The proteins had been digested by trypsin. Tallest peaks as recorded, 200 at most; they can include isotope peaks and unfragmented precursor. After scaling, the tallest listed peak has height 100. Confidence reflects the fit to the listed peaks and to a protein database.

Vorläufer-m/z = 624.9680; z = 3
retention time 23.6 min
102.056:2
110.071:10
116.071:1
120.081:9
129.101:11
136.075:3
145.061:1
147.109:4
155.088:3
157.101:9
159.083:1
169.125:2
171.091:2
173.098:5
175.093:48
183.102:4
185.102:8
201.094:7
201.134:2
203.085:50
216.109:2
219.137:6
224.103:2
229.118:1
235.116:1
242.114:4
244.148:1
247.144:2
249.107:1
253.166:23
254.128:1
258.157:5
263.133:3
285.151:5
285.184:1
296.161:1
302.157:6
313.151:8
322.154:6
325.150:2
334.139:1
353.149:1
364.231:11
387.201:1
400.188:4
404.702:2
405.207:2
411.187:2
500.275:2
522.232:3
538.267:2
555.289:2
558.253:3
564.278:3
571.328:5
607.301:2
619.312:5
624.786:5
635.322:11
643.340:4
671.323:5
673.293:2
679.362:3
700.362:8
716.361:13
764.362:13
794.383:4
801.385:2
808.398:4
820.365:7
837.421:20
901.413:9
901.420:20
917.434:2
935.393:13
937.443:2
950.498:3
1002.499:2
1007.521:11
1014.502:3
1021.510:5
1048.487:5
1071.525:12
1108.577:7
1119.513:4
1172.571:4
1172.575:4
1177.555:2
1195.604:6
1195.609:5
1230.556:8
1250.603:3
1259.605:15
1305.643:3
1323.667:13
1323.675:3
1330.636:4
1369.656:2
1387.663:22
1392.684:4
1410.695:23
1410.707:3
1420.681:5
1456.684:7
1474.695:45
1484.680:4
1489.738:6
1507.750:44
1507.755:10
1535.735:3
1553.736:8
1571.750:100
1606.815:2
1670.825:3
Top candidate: AMVPSGASTGIHEALEM[+15.9949]R
How sure: high
Modifications: oxidation on M17
Molecular formula: C77H129N23O27S2
Cleavages seen: 14 of 17
Peak identities: y15 1571.75; b2 203.09; y14 1474.70; y15-CH4SO 1507.75; y14-CH4SO 1410.70; y13 1387.66; y7-CH4SO 837.42; y7 901.42; y11 1259.61; y6 764.36; y13-CH4SO 1323.67; y9 1071.53; y5 635.32; y9-CH4SO 1007.52; immonium H 110.07; y6-CH4SO 700.36; y15-H2O 1553.74; int(PSGA) 313.15; y10-CH4SO 1108.58; y14-H2O 1456.68; y2 322.15; y11-CH4SO 1195.61; y2-CH4SO 258.16; y10 1172.57; int(PSG) 242.11; y12 1330.64; y4 564.28; y8 1014.50; y16 1670.83; y16-CH4SO 1606.82; int(PSG-H2O) 224.10; y13-H2O 1369.66; immonium E 102.06; y3-CH4SO 387.20; int(SG) 145.06